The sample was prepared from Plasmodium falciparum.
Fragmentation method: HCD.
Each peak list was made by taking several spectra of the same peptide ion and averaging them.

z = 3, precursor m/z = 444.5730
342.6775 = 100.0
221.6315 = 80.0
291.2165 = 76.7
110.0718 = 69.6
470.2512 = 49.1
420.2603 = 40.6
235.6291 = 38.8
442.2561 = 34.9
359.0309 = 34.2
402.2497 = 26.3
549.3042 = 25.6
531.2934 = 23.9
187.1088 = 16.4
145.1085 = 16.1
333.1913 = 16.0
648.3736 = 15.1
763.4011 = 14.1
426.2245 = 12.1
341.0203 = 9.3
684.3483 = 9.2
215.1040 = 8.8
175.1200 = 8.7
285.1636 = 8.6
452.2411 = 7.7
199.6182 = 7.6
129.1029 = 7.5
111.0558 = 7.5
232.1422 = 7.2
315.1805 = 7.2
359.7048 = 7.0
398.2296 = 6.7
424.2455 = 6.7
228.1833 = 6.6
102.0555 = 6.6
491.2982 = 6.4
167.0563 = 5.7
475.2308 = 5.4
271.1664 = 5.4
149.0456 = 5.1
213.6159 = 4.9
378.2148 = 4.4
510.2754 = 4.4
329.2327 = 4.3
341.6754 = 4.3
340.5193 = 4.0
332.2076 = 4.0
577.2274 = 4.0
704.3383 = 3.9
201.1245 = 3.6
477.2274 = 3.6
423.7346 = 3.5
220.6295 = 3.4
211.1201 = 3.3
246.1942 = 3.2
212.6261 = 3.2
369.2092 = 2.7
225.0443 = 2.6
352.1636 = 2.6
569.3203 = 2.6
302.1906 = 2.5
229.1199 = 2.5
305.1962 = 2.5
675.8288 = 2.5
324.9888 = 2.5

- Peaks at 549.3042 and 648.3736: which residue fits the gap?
  The residue matching the gap of 99.0694 is valine (V), residue mass 99.0684.

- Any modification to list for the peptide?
  Yes, specifically an iTRAQ 4-plex tag on the N-terminus and an iTRAQ 4-plex tag on K9.

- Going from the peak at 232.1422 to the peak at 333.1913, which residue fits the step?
  The spacing of 101.0491 matches threonine (T), whose residue mass is 101.0477.

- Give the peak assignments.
  291.2165 -> y(1), 420.2603 -> y(2), 549.3042 -> y(3), 648.3736 -> y(4), 763.4011 -> y(5), 232.1422 -> b(1), 333.1913 -> b(2), 470.2512 -> b(3), 235.6291 -> b(3)²⁺, 569.3203 -> b(4), 285.1636 -> b(4)²⁺, 684.3483 -> b(5), 342.6775 -> b(5)²⁺, 402.2497 -> y(2)-H2O, 531.2934 -> y(3)-H2O, 315.1805 -> b(2)-H2O, 452.2411 -> b(3)-H2O, 305.1962 -> a(2), 442.2561 -> a(3), 187.1088 -> VD-CO internal, 201.1245 -> VE-CO internal, 215.1040 -> VD internal, 229.1199 -> VE internal, 352.1636 -> HVD internal, 102.0555 -> Imm-E, 110.0718 -> Imm-H, 145.1085 -> whole tag

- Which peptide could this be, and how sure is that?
  (itraq4)-STHVDVEEK(itraq4)
Posterior probability: 99%

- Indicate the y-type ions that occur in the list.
  y1, y2, y3, y4 and y5.